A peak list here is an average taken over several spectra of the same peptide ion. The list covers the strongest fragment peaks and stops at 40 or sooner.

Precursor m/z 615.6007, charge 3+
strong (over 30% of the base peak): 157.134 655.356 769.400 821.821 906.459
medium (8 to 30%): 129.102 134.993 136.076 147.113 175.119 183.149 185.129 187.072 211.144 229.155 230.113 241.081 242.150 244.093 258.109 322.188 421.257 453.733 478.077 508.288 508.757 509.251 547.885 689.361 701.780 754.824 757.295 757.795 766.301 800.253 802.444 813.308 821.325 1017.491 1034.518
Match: ALQEC(cys)M(ox)QHNFSVFR
Confidence: 0.99
Other candidates: none in contention
Mods: cysteinylation on C5 and oxidation on M6; Molecular formula: C77H117N23O24S3; Explained intensity: 58%; Bond coverage: 9 of 13; Protein match: Succinate dehydrogenase flavoprotein subunit (sdhA, P0AC41); Location: 462-475; Organism: Escherichia coli
Annotation: a2 = 157.134; y1 = 175.119; b2 = 185.129; internal-QE-CO = 230.113; internal-LQ = 242.150; internal-QE = 258.109; y2 = 322.188; y3 = 421.257; y7++ = 453.733; y4 = 508.288; y8-H2O++ = 508.757; y8-NH3++ = 509.251; y5 = 655.356; y6 = 769.400; y7 = 906.459; y8-NH3 = 1017.491; y8 = 1034.518

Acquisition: Sampled organism(s): Escherichia coli. Spectra were acquired by HCD fragmentation.